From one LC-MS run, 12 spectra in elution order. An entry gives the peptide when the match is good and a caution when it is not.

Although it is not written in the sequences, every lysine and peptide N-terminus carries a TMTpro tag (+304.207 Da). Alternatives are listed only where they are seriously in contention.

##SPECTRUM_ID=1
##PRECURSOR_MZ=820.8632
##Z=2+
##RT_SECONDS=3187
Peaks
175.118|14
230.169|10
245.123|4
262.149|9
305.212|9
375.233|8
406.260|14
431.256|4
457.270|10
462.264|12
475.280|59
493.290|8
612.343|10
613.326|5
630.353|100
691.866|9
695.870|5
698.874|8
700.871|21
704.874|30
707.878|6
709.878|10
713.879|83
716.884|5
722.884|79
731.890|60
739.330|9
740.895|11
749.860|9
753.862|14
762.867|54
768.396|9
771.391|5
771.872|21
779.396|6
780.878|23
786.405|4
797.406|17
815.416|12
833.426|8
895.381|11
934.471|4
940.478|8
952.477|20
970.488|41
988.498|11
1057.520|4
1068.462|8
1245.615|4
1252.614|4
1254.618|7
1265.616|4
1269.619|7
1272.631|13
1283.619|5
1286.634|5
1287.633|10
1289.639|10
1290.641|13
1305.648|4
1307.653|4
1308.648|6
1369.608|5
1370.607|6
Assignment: TS(ph)PSSS(ph)PASLSR
Reliability: medium
Other candidates: TS(ph)PSS(ph)SPASLSR - very low; TS(ph)PS(ph)SSPASLSR - very low
The peaks do not settle the modification site.
Fragment assignments for the first candidate: {"y1": 175.12, "y2-NH3": 245.12, "y2": 262.15, "tag ion": 305.21, "y3": 375.23, "b1": 406.26, "y4": 462.26, "b2-H3PO4": 475.28, "y6-H2O": 612.34, "y6-NH3": 613.33, "y6": 630.35, "b4-H2O": 739.33, "prec-H3PO4^2+": 771.87, "y8-H3PO4": 786.41, "y10-H3PO4": 970.49, "y10": 1068.46}

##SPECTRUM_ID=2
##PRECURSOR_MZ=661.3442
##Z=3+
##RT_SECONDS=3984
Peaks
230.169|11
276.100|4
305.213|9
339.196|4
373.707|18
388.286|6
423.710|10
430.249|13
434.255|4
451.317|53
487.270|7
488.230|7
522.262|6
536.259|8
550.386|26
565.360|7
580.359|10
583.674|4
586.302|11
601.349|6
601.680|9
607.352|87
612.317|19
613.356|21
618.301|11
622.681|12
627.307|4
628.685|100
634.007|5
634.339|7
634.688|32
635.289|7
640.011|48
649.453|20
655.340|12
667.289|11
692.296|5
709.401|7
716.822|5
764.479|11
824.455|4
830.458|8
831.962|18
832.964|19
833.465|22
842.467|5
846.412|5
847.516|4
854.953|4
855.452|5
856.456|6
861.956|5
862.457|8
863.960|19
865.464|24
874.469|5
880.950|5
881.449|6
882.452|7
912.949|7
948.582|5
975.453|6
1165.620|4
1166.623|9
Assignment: SRES(ph)LNM(ox)DVVK
Reliability: fairly high
Calculated mass: 1981.0201 Da | Cleavages seen: 6 of 10
Fragment assignments: {"tag ion": 305.21, "b3^2+": 339.20, "b4-H3PO4^2+": 373.71, "b5-H3PO4^2+": 430.25, "y1": 451.32, "b6-H3PO4^2+": 487.27, "b6^2+": 536.26, "y2": 550.39, "b8-H3PO4^2+": 618.30, "prec-H3PO4^3+": 628.69, "prec-CH4SO^3+": 640.01, "y3": 649.45, "prec-H2O^3+": 655.34, "b8^2+": 667.29, "b9^2+": 716.82, "y4": 764.48, "y5-CH4SO": 847.52}

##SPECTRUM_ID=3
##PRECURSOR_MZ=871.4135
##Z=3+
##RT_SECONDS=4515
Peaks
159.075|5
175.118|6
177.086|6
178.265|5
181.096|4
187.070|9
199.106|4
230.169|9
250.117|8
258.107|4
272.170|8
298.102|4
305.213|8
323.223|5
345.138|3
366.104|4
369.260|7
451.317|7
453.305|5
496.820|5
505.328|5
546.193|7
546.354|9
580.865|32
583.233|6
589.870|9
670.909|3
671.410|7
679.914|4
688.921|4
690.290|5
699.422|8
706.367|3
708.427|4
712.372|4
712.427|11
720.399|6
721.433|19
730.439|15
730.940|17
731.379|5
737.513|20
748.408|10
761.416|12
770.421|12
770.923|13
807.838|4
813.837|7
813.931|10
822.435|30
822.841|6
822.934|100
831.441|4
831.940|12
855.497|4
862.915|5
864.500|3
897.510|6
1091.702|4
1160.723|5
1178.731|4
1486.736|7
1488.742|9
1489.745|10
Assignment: KPASVSPTT(ph)PTS(ph)PTEGEAS
Reliability: low
Other candidates: KPASVS(ph)PTTPTS(ph)PTEGEAS - very low; KPASVSPT(ph)TPTS(ph)PTEGEAS - very low; KPASVS(ph)PTT(ph)PTSPTEGEAS - very low
The peaks do not settle the modification site.
Fragment assignments for the first candidate: {"y2-H2O": 159.08, "y2": 177.09, "internal GEA": 258.11, "tag ion": 305.21, "y4-H2O": 345.14, "internal PTS(ph)": 366.10, "b1^2+": 369.26, "b3^2+": 453.31, "b4^2+": 496.82, "b5^2+": 546.35, "b6-H2O^2+": 580.87, "b6^2+": 589.87, "b8-H2O^2+": 679.91, "b8^2+": 688.92, "y7": 690.29, "b9-H3PO4^2+": 730.44, "b9-H3PO4^2+ isotope": 730.94, "b1": 737.51, "b9-H2O^2+": 770.42, "b9-H2O^2+ isotope": 770.92, "b5": 1091.70, "b6-H2O": 1160.72, "b6": 1178.73}

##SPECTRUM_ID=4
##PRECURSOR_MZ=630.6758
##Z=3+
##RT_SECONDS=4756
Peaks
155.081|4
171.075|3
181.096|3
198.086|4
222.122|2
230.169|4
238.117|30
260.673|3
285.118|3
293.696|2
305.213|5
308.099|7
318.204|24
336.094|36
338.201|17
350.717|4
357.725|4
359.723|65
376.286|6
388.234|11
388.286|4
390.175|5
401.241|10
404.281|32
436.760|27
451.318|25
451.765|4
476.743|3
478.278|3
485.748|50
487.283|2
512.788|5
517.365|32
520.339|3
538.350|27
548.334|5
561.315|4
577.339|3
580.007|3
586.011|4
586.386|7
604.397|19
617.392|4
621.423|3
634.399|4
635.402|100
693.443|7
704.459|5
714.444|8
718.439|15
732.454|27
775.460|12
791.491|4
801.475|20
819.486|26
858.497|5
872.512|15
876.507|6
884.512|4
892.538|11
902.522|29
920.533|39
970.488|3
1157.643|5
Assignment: VLSQSTPGT(ph)PSK
Reliability: high
Calculated mass: 1889.0156 Da | Cleavages seen: 9 of 11
Fragment assignments: {"internal PG": 155.08, "y2-H2O^2+": 260.67, "tag ion": 305.21, "y3^2+": 318.20, "internal PGT(ph)": 336.09, "y4-H3PO4^2+": 359.72, "a1": 376.29, "y5-H3PO4^2+": 388.23, "b1": 404.28, "y6-H3PO4^2+": 436.76, "y1": 451.32, "y6-H2O^2+": 476.74, "y6^2+": 485.75, "y7-H3PO4^2+": 487.28, "b2": 517.37, "y2-H2O": 520.34, "y2": 538.35, "b3-H2O": 586.39, "b3": 604.40, "y3-H2O": 617.39, "y3": 635.40, "a4": 704.46, "b4-H2O": 714.44, "y4-H3PO4": 718.44, "b4": 732.45, "y5-H3PO4": 775.46, "a5": 791.49, "b5-H2O": 801.48, "b5": 819.49, "y6-H3PO4": 872.51, "a6": 892.54, "b6-H2O": 902.52, "b6": 920.53, "y6": 970.49, "b9-H3PO4": 1157.64}

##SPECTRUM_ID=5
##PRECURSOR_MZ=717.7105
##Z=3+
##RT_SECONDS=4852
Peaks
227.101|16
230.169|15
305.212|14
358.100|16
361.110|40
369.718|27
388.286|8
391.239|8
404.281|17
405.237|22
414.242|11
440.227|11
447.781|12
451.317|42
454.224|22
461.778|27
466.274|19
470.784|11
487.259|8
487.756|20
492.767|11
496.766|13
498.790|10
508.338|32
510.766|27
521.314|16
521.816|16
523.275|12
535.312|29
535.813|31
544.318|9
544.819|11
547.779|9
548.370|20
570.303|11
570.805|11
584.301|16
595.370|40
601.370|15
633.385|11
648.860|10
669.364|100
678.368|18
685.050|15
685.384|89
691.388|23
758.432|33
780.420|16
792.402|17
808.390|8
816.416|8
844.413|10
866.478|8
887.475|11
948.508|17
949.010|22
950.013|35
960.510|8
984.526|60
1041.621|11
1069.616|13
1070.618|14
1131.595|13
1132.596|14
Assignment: RAS(ph)HALFPEYSGK
Reliability: fairly high
Calculated mass: 2150.1171 Da | Cleavages seen: 8 of 12
Fragment assignments: {"tag ion": 305.21, "b4-H3PO4^2+": 369.72, "b5-H3PO4^2+": 405.24, "y1": 451.32, "b5^2+": 454.22, "b6-H3PO4^2+": 461.78, "y6^2+": 492.77, "y2": 508.34, "b6^2+": 510.77, "b7-H3PO4^2+": 535.31, "b7-H3PO4^2+ isotope": 535.81, "b7^2+": 584.30, "y3": 595.37, "b3-H3PO4": 601.37, "prec-H3PO4^3+": 685.05, "y4": 758.43, "y5": 887.48, "y6": 984.53, "b7-H3PO4": 1069.62, "b7-H3PO4 isotope": 1070.62, "y7": 1131.60, "y7 isotope": 1132.60}

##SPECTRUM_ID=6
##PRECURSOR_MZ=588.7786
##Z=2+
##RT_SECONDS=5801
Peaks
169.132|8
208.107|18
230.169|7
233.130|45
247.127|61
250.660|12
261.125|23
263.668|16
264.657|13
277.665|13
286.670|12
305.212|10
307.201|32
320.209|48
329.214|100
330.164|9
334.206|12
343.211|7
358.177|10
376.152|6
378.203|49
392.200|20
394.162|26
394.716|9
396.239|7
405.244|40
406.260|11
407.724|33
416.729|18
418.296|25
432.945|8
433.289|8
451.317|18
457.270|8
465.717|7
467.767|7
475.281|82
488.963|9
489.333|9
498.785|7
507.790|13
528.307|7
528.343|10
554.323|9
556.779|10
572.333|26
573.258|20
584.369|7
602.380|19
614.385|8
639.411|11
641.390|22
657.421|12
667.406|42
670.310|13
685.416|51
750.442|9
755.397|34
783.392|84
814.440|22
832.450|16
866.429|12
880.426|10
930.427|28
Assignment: TS(ph)PLM(ox)LD
Reliability: high
Calculated mass: 1175.5470 Da | Cleavages seen: 5 of 6
Fragment assignments: {"y2": 247.13, "tag ion": 305.21, "y3-CH4SO": 330.16, "internal PLM(ox)": 358.18, "y3-H2O": 376.15, "y3": 394.16, "b1": 406.26, "b2-H3PO4": 475.28, "prec-CH4SO^2+": 556.78, "b3-H3PO4": 572.33, "b2": 573.26, "b3": 670.31, "b4-H3PO4": 685.42, "a4": 755.40, "b4": 783.39, "b5-H3PO4": 832.45, "b5-CH4SO": 866.43, "b5": 930.43}

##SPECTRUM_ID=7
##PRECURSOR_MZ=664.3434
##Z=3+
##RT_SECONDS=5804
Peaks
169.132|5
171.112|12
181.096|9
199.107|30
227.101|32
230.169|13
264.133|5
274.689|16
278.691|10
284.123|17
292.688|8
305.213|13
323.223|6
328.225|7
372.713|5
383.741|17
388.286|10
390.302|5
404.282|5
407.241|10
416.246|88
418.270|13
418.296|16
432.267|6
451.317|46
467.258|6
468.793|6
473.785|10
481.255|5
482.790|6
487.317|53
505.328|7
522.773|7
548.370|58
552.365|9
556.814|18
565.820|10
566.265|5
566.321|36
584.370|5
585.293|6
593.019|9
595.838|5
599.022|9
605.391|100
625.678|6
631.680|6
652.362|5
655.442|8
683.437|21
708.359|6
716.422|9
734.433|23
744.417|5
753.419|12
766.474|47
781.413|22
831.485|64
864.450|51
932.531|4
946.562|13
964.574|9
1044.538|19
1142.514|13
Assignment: LS(ph)PVT(ph)PTPEGPK
Reliability: high
Calculated mass: 1990.0075 Da | Cleavages seen: 9 of 11
Fragment assignments: {"internal PT-CO": 171.11, "internal PT-H2O": 181.10, "internal PT": 199.11, "internal PE": 227.10, "y2^2+": 274.69, "internal PEG": 284.12, "tag ion": 305.21, "a1": 390.30, "y5-H2O^2+": 407.24, "y5^2+": 416.25, "b1": 418.30, "y1": 451.32, "b2-H3PO4": 487.32, "y2": 548.37, "y8-H3PO4^2+": 556.81, "b3-H3PO4": 584.37, "b2": 585.29, "y3": 605.39, "prec-H3PO4^3+": 631.68, "b4-H3PO4": 683.44, "y4-H2O": 716.42, "y4": 734.43, "a4": 753.42, "b4": 781.41, "y5": 831.49, "b5-H3PO4": 864.45, "y6": 932.53, "b7-H2O": 1142.51}

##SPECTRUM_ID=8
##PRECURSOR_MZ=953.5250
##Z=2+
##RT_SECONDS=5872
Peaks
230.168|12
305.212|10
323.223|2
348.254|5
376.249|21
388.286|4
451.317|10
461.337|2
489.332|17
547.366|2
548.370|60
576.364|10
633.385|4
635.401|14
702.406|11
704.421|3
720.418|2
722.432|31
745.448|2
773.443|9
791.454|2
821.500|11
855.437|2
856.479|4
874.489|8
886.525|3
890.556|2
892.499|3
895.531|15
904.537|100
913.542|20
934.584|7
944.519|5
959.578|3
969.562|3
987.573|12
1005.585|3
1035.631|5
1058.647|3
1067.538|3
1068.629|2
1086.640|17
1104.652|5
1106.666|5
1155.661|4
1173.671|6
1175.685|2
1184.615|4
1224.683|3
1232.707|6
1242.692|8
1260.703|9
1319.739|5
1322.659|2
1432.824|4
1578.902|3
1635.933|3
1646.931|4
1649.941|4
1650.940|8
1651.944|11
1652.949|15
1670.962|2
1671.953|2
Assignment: ALSGS(ph)ATLVSSPK
Reliability: fairly high
Calculated mass: 1905.0469 Da | Cleavages seen: 12 of 12
Fragment assignments: {"tag ion": 305.21, "a1": 348.25, "b1": 376.25, "y1": 451.32, "a2": 461.34, "b2": 489.33, "y2": 548.37, "b3": 576.36, "b4": 633.39, "y3": 635.40, "b5-H3PO4": 702.41, "y4-H2O": 704.42, "y4": 722.43, "b6-H3PO4": 773.44, "y5": 821.50, "b7-H3PO4": 874.49, "prec-H3PO4^2+": 904.54, "y6": 934.58, "prec-H2O^2+": 944.52, "b8-H3PO4": 987.57, "y7": 1035.63, "b8-H2O": 1067.54, "b9-H3PO4": 1086.64, "y8": 1106.67, "b10-H3PO4": 1173.67, "y9-H3PO4": 1175.69, "b9": 1184.62, "y10-H3PO4": 1232.71, "b11-H3PO4": 1260.70, "y11-H3PO4": 1319.74, "y12-H3PO4": 1432.82}

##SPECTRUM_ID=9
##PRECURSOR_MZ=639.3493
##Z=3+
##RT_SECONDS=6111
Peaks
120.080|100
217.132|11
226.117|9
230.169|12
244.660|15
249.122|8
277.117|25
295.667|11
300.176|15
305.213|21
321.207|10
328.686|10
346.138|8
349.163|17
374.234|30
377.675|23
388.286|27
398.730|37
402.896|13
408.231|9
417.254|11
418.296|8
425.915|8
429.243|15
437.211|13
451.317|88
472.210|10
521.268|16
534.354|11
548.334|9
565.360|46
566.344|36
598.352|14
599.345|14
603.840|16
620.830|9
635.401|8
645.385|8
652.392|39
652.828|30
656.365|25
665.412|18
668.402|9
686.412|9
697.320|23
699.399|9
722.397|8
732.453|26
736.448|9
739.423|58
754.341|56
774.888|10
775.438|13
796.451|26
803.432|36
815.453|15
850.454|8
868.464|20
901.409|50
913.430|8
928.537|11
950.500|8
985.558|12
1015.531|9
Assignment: IAS(ph)QELGPAVDK
Reliability: fairly high
Calculated mass: 1915.0313 Da | Cleavages seen: 7 of 11
Fragment assignments: {"tag ion": 305.21, "y5^2+": 417.25, "b1": 418.30, "y1": 451.32, "y2-H2O": 548.33, "y2": 566.34, "y3": 665.41, "b4-H3PO4": 686.41, "y4": 736.45, "b5-H3PO4": 815.45, "b5": 913.43, "b6-H3PO4": 928.54, "b7-H3PO4": 985.56}

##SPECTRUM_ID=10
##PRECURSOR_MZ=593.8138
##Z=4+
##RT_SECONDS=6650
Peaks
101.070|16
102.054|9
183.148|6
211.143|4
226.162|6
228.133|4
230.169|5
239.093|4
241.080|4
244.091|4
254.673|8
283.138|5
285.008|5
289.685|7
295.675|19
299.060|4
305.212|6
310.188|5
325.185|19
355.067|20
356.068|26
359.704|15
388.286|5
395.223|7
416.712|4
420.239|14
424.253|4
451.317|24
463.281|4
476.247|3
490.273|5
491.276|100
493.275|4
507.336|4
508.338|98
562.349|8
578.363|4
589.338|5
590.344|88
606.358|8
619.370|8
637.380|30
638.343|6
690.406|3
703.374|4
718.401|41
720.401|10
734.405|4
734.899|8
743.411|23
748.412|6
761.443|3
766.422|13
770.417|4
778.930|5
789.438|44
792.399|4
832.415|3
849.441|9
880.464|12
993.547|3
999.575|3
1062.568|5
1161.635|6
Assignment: DAVQAPLNVS(ph)LNEEGK
Reliability: high
Calculated mass: 2371.2282 Da | Cleavages seen: 12 of 15
Fragment assignments: {"imm Q": 101.07, "imm E": 102.05, "internal PL-CO": 183.15, "internal PL": 211.14, "y1^2+": 226.16, "internal VQ": 228.13, "internal NE": 244.09, "y2^2+": 254.67, "tag ion": 305.21, "y3-H2O^2+": 310.19, "internal PLN": 325.19, "b1": 420.24, "internal PLNV": 424.25, "y1": 451.32, "a2": 463.28, "b2": 491.28, "y2": 508.34, "a3": 562.35, "b3": 590.34, "y3-H2O": 619.37, "y3": 637.38, "y9-H3PO4^2+": 638.34, "a4": 690.41, "b4": 718.40, "y11-H3PO4^2+": 743.41, "y4-H2O": 748.41, "a5": 761.44, "y4": 766.42, "y12-H3PO4^2+": 778.93, "b5": 789.44, "y11^2+": 792.40, "y5": 880.46, "y6": 993.55, "b7": 999.58, "y7-H3PO4": 1062.57, "y8-H3PO4": 1161.64}

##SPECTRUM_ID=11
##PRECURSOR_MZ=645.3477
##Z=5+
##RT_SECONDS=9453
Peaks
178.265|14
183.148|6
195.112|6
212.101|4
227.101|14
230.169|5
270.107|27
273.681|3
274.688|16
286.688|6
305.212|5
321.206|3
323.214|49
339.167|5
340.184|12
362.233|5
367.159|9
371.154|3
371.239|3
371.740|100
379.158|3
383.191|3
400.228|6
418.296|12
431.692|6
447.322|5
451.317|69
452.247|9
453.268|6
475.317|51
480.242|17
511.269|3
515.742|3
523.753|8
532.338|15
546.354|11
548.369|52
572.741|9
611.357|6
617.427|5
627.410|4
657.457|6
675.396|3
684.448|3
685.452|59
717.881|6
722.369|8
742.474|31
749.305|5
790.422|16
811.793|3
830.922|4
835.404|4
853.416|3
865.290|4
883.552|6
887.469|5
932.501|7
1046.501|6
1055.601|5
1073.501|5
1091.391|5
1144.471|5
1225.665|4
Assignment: GIPLPTGDTS(ph)PEPELLPGDPLPPPK
Reliability: medium
Other candidates: GIPLPTGDT(ph)SPEPELLPGDPLPPPK - very low
The peaks do not settle the modification site.
Fragment assignments for the first candidate: {"internal PP": 195.11, "internal PE": 227.10, "internal PGD": 270.11, "y2^2+": 274.69, "tag ion": 305.21, "y3^2+": 323.21, "internal PEL": 340.18, "b1": 362.23, "internal PGDP": 367.16, "internal PTGD": 371.15, "y4^2+": 371.74, "internal LPGD": 383.19, "a2": 447.32, "y1": 451.32, "internal PELL": 453.27, "b2": 475.32, "internal PGDPL": 480.24, "y2": 548.37, "y9^2+": 611.36, "y3-H2O": 627.41, "a4": 657.46, "b4": 685.45, "y4": 742.47, "b6": 883.55, "b8": 1055.60, "b10-H3PO4": 1225.67}

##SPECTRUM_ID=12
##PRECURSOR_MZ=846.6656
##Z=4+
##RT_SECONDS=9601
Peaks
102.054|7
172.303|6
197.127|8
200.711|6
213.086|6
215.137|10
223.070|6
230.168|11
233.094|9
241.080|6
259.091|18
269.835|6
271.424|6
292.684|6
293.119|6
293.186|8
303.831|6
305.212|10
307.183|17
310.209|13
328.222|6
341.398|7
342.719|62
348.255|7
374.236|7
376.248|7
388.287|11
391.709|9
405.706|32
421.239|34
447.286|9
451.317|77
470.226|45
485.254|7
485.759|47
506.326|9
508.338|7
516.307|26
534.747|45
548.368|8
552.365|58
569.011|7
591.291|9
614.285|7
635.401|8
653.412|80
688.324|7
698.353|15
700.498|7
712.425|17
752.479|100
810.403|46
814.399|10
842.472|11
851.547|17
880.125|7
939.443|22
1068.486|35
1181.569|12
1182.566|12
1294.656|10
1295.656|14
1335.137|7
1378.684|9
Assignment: AAS(ph)PVEELLTMEDEGNSDM(ox)LVVTTK
Reliability: low
Other candidates: AAS(ph)PVEELLTM(ox)EDEGNSDMLVVTTK - low
The peaks do not settle the modification site.
Fragment assignments for the first candidate: {"imm E": 102.05, "internal PV": 197.13, "internal LT": 215.14, "internal TM": 233.09, "internal EE-H2O": 241.08, "internal EE": 259.09, "tag ion": 305.21, "internal LLT-H2O": 310.21, "internal LLT": 328.22, "a1": 348.26, "b1": 376.25, "b2": 447.29, "y1": 451.32, "internal EELL": 485.25, "b3-H3PO4": 516.31, "y2": 552.37, "b3": 614.29, "y3-H2O": 635.40, "y3": 653.41, "b5-H3PO4": 712.43, "y4": 752.48, "b5": 810.40, "y5": 851.55, "b6": 939.44, "b7": 1068.49, "b8": 1181.57, "b8 isotope": 1182.57, "b9": 1294.66, "b9 isotope": 1295.66}

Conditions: Phosphoproteomics runs (pSer/pThr/pTyr) of TMT-labelled multiplexed samples, acquired in several TMT batches, each fractionated before LC-MS. TMT-labelled peptides enriched for phosphopeptides (pS/pT/pY), fractionated, analysed by LC-MS with a 180 min gradient. The digestion used trypsin. Fragmentation: HCD.